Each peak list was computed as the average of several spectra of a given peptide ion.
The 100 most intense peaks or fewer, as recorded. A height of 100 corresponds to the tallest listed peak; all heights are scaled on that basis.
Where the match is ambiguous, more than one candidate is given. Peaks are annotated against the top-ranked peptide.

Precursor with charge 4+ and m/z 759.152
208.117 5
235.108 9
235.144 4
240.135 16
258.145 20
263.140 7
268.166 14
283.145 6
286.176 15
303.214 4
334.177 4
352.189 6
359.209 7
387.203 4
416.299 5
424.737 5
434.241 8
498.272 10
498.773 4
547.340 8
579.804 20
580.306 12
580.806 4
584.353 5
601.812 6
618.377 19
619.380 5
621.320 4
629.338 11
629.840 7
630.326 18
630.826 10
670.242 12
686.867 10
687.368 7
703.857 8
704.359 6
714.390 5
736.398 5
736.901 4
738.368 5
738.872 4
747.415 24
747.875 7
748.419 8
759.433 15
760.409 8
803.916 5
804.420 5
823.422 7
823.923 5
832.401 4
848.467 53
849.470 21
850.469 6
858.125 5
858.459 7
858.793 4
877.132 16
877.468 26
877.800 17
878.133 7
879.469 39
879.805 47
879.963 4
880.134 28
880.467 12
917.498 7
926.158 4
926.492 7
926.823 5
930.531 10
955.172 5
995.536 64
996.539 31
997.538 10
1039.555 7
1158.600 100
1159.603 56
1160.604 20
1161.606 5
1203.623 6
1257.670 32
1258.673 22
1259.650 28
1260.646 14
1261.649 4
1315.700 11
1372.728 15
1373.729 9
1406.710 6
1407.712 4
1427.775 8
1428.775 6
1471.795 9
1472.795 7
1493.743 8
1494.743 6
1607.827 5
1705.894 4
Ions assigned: {"303.21": "y2 +KR", "416.30": "y3 +L", "547.34": "y4 +M", "618.38": "y5 +A", "747.42": "y6 +E", "848.47": "y7 +T", "424.74": "y7++", "995.54": "y8 +F", "498.27": "y8++", "1158.60": "y9 +Y", "579.80": "y9++", "1257.67": "y10 +V", "629.34": "y10++", "1427.78": "y12 +GL", "714.39": "y12++", "858.13": "y23+++", "877.13": "y24+++ +G", "926.16": "y25+++ +F", "955.17": "y26+++ +S", "258.15": "b3 +GLS", "803.92": "b16++", "240.14": "b3-H2O", "387.20": "b4-H2O", "823.42": "b17-H2O++", "235.11": "int(SF)", "235.14": "int(VY-CO)", "263.14": "int(VY)", "334.18": "int(YGL)", "498.77": "y8++ iso1", "580.31": "y9++ iso1", "580.81": "y9++ iso2", "619.38": "y5 iso1", "629.84": "y10++ iso1", "748.42": "y6 iso1", "804.42": "b16++ iso1", "823.92": "b17-H2O++ iso1", "849.47": "y7 iso1", "850.47": "y7 iso2", "858.46": "y23+++ iso1", "858.79": "y23+++ iso2", "877.47": "y24+++ iso1", "877.80": "y24+++ iso2", "878.13": "y24+++ iso3", "926.49": "y25+++ iso1", "926.82": "y25+++ iso2", "996.54": "y8 iso1", "997.54": "y8 iso2", "1159.60": "y9 iso1", "1160.60": "y9 iso2", "1161.61": "y9 iso3", "1258.67": "y10 iso1", "1428.78": "y12 iso1"}
Candidate: GLSFGGSLIRPEATGYGLVYFTEAMLKR
Chance of being right: 99%
Modifications: none | Share of listed intensity explained: 61% | Source protein: NADP-specific glutamate dehydrogenase (gdhA, P00370) | Position in protein: 198-225

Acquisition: The sample was sourced from Escherichia coli. Peptides were fragmented with HCD.